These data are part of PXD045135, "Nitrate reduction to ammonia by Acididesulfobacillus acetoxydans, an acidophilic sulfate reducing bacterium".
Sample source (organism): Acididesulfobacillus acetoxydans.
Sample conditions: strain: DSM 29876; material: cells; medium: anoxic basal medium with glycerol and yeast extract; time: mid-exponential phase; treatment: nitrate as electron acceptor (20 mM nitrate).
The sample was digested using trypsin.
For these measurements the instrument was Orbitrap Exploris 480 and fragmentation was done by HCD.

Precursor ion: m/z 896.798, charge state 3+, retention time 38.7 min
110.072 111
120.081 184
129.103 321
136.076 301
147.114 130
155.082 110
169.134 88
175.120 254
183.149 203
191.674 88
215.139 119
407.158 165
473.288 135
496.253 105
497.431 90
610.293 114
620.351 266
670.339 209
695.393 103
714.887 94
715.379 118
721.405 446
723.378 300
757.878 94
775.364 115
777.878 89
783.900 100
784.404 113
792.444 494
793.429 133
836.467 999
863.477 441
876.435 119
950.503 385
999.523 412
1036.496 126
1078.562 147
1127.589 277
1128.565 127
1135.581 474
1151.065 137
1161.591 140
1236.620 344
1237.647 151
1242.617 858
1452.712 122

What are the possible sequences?
(pyro)-QRVENLLYQDPLTGQSAATFANIR (prob. 99%)

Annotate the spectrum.
120.08 is imm F | 136.08 is imm Y | 175.12 is y1 | 215.14 is int LT | 407.16 is int YQD | 473.29 is y4 | 496.25 is b4 | 610.29 is b5 | 620.35 is y5 | 670.34 is b11++ | 714.89 is y14-H2O++ | 715.38 is y14-NH3++ | 721.41 is y6 | 723.38 is b6 | 792.44 is y7 | 836.47 is b7 | 863.48 is y8 | 950.50 is y9 | 999.52 is b8 | 1078.56 is y10 | 1127.59 is b9 | 1135.58 is y11 | 1161.59 is y21++ | 1236.62 is y12 | 1242.62 is b10

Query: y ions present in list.
y1, y4, y5, y6, y7, y8, y9, y10, y11, y12 and y21.

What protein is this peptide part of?
NADH:ubiquinone reductase (H+-translocating) (DEACI_0615, A0A8S0WF70), residues 144 to 167.